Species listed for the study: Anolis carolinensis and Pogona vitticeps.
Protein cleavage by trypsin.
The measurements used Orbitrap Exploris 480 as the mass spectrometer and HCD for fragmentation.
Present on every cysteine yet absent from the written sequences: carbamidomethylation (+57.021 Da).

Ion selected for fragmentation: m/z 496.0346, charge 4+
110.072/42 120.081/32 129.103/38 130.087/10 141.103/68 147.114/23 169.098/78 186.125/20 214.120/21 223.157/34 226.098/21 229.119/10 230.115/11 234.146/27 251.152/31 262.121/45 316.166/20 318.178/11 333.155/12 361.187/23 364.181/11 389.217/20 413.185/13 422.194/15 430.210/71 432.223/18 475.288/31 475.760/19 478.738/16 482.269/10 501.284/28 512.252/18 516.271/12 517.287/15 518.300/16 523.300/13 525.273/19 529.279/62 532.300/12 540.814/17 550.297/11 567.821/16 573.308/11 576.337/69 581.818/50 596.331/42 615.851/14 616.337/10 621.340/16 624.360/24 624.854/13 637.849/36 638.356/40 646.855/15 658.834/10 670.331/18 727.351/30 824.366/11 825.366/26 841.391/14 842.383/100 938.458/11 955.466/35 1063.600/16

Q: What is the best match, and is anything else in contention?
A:
#1 LDLHLRDSLQTLTGALSK, probability 99%

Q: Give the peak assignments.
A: 110.072 is H immonium; 129.103 is y_1-18; 130.087 is y_1-17; 147.114 is y_1; 229.119 is b_2; 230.115 is internal TGA; 234.146 is y_2; 475.288 is y_5; 475.760 is b_8^2+; 523.300 is b_9-18^2+; 532.300 is b_9^2+; 576.337 is y_6; 596.331 is b_10^2+; 637.849 is b_11-18^2+; 638.356 is b_11-18^2+ isotope; 646.855 is b_11^2+; 1063.600 is b_9

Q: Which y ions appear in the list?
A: y1, y2, y5 and y6.

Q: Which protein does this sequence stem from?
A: Apolipoprotein A-I (APOA1, A0A6J0TLI1, Pogona vitticeps), residues 66 to 83.